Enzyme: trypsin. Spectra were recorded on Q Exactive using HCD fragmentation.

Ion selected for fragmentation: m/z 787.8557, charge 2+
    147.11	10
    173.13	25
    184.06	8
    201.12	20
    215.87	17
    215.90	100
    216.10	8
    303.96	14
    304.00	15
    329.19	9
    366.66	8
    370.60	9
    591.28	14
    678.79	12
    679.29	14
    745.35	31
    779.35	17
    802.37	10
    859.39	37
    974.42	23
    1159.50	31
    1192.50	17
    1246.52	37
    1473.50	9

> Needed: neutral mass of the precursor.
Subtract 1.00728 from the m/z and multiply the result by 2: 1573.697 Da.

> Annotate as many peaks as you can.
147.11 is y1 +K; 591.28 is y6; 745.35 is y8 +PG; 802.37 is y9 +G; 859.39 is y10 +G; 974.42 is y11 +D; 1159.50 is y13 +GQ; 1246.52 is y14 +S; 201.12 is b2 +SL; 329.19 is b3 +Q; 678.79 is y15-H2O++; 679.29 is y15-NH3++; 173.13 is a2; 779.35 is precursor-NH3++; 216.10 is internal QS

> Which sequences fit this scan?
SLQSGQDGGPGGGNSEK
ID confidence: near certain, 99%

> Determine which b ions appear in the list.
b2 and b3.

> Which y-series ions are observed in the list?
y1, y6, y8, y9, y10, y11, y13 and y14.